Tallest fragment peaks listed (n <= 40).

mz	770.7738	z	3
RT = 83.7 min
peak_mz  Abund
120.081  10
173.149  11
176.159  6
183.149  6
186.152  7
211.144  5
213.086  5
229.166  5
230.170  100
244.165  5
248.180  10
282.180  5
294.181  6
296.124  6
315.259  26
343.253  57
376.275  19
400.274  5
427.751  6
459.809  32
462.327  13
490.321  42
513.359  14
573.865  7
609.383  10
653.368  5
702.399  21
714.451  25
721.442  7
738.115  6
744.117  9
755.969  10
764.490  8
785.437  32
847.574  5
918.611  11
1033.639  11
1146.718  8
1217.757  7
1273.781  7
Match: (tmt)-LFPDT(ph)PLALDANK(tmt)K(tmt), confident
Formula: C95[13C]12H176N20[15N]3O30P | Calculated mass: 2309.3005 Da | Intensity explained: 80% | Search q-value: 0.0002 | Protein: Interleukin enhancer-binding factor 3 (ILF3, Q12906) | Species: Homo sapiens | Precursor neutral mass: 2309.300 Da | Order not shown by the fragments: P3-D4, P6-L7, N12-K13
Annotation:
120.081	immonium F
183.149	PL-CO internal
211.144	PL internal
213.086	PD internal
230.170	whole tag
282.180	PLA internal
315.259	a1
343.253	b1
376.275	y1
459.809	y4²⁺
462.327	a2
490.321	b2
573.865	y6²⁺
609.383	y7²⁺
702.399	b4
714.451	y9²⁺
738.115	precursor-H3PO4³⁺
755.969	y10-H3PO4²⁺
785.437	b5-H3PO4
847.574	y3
918.611	y4
1033.639	y5
1146.718	y6
1217.757	y7

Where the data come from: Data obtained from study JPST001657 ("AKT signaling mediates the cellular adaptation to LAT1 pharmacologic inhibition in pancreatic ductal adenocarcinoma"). Source organism: Homo sapiens. Cell lysates digested, labelled with tandem mass tags, phosphopeptides enriched by immobilized metal affinity chromatography (stepwise elution fractions); LC-MS/MS on a Q Exactive with MS2-based TMT quantitation. The protease here was trypsin. Data were collected on Q Exactive.